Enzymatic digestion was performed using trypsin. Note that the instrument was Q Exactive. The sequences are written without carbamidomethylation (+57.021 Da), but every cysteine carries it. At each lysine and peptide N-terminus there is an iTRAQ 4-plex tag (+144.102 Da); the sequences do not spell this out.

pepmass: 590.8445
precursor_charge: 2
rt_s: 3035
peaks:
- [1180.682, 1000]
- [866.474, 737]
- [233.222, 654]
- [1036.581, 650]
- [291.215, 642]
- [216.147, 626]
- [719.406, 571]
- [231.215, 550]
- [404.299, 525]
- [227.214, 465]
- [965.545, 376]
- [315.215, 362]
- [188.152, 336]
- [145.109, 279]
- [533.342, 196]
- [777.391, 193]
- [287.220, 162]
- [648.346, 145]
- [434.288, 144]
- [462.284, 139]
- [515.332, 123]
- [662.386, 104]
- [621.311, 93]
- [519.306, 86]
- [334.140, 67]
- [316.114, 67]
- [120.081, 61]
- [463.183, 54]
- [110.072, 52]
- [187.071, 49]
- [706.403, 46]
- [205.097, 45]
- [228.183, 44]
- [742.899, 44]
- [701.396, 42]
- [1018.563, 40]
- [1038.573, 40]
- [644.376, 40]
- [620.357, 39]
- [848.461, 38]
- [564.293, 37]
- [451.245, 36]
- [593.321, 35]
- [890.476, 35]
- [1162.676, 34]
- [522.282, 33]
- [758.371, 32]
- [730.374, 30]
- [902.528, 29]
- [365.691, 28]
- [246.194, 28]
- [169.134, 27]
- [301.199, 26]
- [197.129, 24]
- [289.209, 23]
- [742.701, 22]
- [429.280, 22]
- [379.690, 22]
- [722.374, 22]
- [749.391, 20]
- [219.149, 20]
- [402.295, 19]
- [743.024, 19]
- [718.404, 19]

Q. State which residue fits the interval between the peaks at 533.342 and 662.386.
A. The step is 129.044; glutamate (E) has residue mass 129.043 and matches it.

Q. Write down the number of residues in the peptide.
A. Its length is 8 residues.

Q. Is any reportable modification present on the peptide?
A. No modification to report.

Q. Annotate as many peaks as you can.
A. 291.215 = y_1, 404.299 = y_2, 533.342 = y_3, 662.386 = y_4, 719.406 = y_5, 866.474 = y_6, 965.545 = y_7, 216.147 = b_1, 315.215 = b_2, 462.284 = b_3, 519.306 = b_4, 648.346 = b_5, 777.391 = b_6, 890.476 = b_7, 515.332 = y_3-H2O, 644.376 = y_4-H2O, 701.396 = y_5-H2O, 848.461 = y_6-H2O, 188.152 = a_1, 287.220 = a_2, 434.288 = a_3, 620.357 = a_5, 749.391 = a_6, 1180.682 = prec, 187.071 = int(GE), 205.097 = int(FG), 316.114 = int(GEE), 334.140 = int(FGE), 463.183 = int(FGEE), 120.081 = imm. F, 145.109 = tag ion

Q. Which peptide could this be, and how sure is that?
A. AVFGEELK
Probability correct: 99%

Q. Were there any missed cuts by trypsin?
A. No missed cleavages.

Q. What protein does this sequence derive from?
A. Dihydrolipoamide dehydrogenase (ESCNG_40110, A0AB74ER81), residues 244 to 251 (other genes whose proteins hold it: 2).